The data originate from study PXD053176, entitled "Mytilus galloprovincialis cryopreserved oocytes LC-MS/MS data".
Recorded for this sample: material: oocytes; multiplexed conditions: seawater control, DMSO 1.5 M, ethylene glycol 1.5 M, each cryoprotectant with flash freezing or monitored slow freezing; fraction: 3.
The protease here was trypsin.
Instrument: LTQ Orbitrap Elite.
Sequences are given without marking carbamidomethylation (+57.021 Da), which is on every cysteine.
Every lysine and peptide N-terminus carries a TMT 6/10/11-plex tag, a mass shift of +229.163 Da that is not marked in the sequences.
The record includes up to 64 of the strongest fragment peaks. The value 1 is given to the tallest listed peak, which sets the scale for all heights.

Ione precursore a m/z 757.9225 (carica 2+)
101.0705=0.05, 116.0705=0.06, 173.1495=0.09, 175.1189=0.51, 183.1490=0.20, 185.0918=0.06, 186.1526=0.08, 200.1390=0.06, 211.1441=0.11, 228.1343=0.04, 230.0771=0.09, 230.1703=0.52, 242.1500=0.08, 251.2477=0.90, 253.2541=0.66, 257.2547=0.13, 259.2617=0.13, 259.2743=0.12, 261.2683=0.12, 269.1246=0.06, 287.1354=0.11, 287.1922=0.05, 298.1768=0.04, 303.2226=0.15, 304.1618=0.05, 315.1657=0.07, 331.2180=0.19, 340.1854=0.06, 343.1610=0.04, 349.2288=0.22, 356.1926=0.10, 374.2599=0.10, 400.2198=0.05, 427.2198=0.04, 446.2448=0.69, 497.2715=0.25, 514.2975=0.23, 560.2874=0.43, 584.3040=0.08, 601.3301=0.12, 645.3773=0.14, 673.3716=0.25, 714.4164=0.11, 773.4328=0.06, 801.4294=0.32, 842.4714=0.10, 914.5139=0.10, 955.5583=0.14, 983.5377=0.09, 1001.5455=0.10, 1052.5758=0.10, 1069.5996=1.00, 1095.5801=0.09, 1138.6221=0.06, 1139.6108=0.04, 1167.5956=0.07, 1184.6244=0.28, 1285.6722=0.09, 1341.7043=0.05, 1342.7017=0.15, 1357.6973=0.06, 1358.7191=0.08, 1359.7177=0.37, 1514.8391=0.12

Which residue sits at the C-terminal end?
Arginine, written R.

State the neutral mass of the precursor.
1513.830 Da = 2 × (m/z − 1.00728).

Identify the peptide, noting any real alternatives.
  TN[Deamidated]NIQLSPIER	secure, 99%

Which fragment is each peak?
y1 at 175.1189, y2 at 304.1618, y4 at 514.2975, y5 at 601.3301, y6 at 714.4164, y7 at 842.4714, y8 at 955.5583, y9 at 1069.5996, y10 at 1184.6244, b1 at 331.2180, b2 at 446.2448, b3 at 560.2874, b4 at 673.3716, b5 at 801.4294, b6 at 914.5139, b7 at 1001.5455, y2-NH3 at 287.1354, y3-NH3 at 400.2198, y4-NH3 at 497.2715, y5-NH3 at 584.3040, y9-NH3 at 1052.5758, y10-NH3 at 1167.5956, b7-H2O at 983.5377, a1 at 303.2226, a4 at 645.3773, a5 at 773.4328, parent at 1514.8391, internal-PI-CO at 183.1490, internal-SP at 185.0918, internal-NI-CO at 200.1390, internal-PI at 211.1441, internal-NI at 228.1343, internal-N[Deamidated]N at 230.0771, internal-IQ at 242.1500, internal-LSP at 298.1768, internal-PIE at 340.1854, internal-N[Deamidated]NI at 343.1610, internal-NIQ at 356.1926, internal-SPIE at 427.2198, imm. Q at 101.0705, cleaved tag at 230.1703

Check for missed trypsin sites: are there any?
Zero.